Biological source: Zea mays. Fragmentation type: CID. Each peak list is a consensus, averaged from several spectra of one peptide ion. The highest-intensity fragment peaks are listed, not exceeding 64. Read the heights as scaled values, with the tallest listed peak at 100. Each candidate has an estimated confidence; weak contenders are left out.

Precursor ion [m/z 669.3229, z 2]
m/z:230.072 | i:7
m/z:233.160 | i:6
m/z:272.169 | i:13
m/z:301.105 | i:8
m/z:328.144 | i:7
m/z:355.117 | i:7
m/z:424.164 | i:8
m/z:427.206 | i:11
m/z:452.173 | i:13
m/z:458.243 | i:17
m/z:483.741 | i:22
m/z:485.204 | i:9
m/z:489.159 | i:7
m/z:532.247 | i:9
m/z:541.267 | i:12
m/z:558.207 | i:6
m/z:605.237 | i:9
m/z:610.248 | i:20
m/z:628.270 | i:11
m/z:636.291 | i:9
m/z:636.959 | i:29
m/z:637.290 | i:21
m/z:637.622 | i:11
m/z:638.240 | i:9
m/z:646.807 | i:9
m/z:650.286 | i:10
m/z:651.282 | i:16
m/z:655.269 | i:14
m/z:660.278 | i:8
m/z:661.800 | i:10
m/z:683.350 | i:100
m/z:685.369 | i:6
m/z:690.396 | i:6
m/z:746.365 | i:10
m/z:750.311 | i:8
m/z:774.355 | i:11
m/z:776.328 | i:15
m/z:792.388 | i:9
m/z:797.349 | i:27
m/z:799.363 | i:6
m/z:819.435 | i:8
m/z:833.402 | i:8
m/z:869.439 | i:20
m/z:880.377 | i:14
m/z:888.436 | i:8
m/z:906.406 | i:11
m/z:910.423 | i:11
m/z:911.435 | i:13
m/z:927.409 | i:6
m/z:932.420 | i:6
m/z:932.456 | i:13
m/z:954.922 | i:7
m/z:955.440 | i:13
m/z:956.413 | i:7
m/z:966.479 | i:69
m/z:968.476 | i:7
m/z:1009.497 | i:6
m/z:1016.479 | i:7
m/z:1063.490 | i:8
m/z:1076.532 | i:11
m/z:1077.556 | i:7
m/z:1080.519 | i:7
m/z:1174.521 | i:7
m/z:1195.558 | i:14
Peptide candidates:
- AADNPWPQWPR	99%
Formula: C62H84N18O16 | Theoretical neutral mass: 1336.6313 Da | Share of listed intensity explained: 42% | Residues the ladder does not order: P7-Q8, P10-R11
Assignments: 272.17 [y2+] | 458.24 [y3+] | 683.35 [y5+] | 869.44 [y6+] | 966.48 [y7+] | 483.74 [y7++] | 1080.52 [y8+] | 1195.56 [y9+] | 655.27 [b6+] | 880.38 [b8+] | 1063.49 [y8-NH3+] | 532.25 [y8-NH3++] | 355.12 [b4-NH3+] | 452.17 [b5-NH3+] | 638.24 [b6-NH3+] | 230.07 [int DN] | 301.11 [int ADN]